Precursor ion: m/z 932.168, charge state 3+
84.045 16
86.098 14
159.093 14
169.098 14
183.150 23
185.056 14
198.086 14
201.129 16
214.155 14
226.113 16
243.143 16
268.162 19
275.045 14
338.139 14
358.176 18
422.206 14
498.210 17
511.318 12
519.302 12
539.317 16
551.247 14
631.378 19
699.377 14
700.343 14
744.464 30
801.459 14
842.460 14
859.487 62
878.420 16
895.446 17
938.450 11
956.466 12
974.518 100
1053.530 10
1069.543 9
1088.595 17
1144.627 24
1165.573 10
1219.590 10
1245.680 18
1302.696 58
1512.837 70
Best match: QLAGSELEQLNVPIGTGLDDILETIR [strong]
Modifications: none
Formula: C121H204N32O43
Theoretical neutral mass: 2793.4760 Da
Intensity explained: 59%
Bonds covered: 11 of 25
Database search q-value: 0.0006
Observed mass: 2793.482 Da
Ion assignments: y5 = 631.378; y6 = 744.464; y7 = 859.487; y8 = 974.518; y10 = 1144.627; y11 = 1245.680; y12 = 1302.696; y14 = 1512.837; b7 = 699.377; b9 = 956.466; b10 = 1069.543; y7-NH3 = 842.460; b9-H2O = 938.450; b11-H2O = 1165.573; a2 = 214.155; internal-PIGTGL = 539.317; immonium E-H2O = 84.045; immonium L/I = 86.098

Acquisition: The sample derives from Bos taurus. Lens regions micro-dissected, homogenised, SDS-PAGE; 53 kDa band excised, in-gel trypsin digestion; nano C18 LC-MS/MS on TripleTOF, data-dependent acquisition, ProteinPilot search against bovine UniProt. Digested with trypsin. Mass spectrometer: TripleTOF 5600.